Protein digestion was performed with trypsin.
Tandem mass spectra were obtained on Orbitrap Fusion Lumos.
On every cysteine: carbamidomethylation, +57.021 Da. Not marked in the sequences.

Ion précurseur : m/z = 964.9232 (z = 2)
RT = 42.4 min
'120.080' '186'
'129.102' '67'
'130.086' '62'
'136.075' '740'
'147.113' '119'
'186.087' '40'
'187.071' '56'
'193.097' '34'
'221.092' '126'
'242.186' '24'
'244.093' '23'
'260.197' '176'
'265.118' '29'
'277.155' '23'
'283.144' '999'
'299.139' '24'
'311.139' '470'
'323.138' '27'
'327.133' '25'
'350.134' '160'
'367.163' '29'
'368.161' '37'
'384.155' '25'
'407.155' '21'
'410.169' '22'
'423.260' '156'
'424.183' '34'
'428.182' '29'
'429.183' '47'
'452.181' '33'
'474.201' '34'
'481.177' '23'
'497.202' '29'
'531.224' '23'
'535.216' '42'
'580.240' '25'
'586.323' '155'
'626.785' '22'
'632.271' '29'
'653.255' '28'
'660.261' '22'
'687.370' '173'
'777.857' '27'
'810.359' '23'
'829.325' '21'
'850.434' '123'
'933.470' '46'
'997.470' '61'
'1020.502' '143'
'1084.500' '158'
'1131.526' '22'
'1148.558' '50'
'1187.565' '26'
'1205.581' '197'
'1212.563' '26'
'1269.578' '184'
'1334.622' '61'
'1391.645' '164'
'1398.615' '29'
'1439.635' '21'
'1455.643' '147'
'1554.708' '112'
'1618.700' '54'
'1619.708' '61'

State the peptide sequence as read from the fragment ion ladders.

The neutral mass of the precursor (m/z 964.9232, 2+) is 1927.832 Da.

y series read C-terminus first; origin at water plus a proton (19.018):
y1 147.113: +128.095 = K
y2 260.197: +113.084 = L/I
y3 423.260: +163.063 = Y
y4 586.323: +163.063 = Y
y5 687.370: +101.047 = T
y6 850.434: +163.064 = Y
y7 997.470: +147.036 = M(+15.99)
y8 1084.500: +87.030 = S
y9 1212.563: +128.063 = Q
y10 1269.578: +57.015 = G
y11 1398.615: +129.037 = E
y12 1455.643: +57.028 = G
y13 1618.700: +163.057 = Y
Mass difference, last y ion to MH+: 310.14 = a gap that may be F + Y (this step gives no order)

b ions, from the N-terminus, starting at a proton (1.007):
b2 311.139: +310.132 = a gap that may be F + Y (this step gives no order)
b3 474.201: +163.062 = Y
b4 531.224: +57.023 = G
b5 660.261: +129.037 = E

From these steps alone: [310.132]YGEGQSM[Oxidation]YTYYLK. Read L as L or I.

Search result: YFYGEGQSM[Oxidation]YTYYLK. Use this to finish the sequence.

- YF: calculated 310.132, observed 310.132
Whole peptide: calculated 1927.834 Da, measured 1927.832.

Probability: 0.99
Interpreted peaks:
283.14: a2
136.08: imm. Y
311.14: b2
1205.58: y10-CH4SO
120.08: imm. F
1269.58: y10
260.20: y2
687.37: y5
1391.65: y12-CH4SO
350.13: internal-YGE
1084.50: y8
423.26: y3
586.32: y4
1455.64: y12
1020.50: y8-CH4SO
221.09: internal-YG
850.43: y6
147.11: y1
1554.71: y13-CH4SO
129.10: y1-H2O
130.09: y1-NH3
997.47: y7
1334.62: y11-CH4SO
1619.71: y13 13C
187.07: internal-GE
1618.70: y13
1148.56: y9-CH4SO
933.47: y7-CH4SO
186.09: internal-GQ
368.16: internal-FYG
474.20: b3
193.10: internal-YG-CO
428.18: internal-YTY
497.20: internal-FYGE
1398.62: y11
265.12: internal-YT
632.27: a5
1212.56: y9
327.13: internal-YY
242.19: y2-H2O
299.14: internal-YY-CO
277.16: internal-YL
531.22: b4
244.09: internal-GEG
660.26: b5
410.17: internal-YTY-H2O
626.79: y10-NH3^2
407.16: internal-YGEG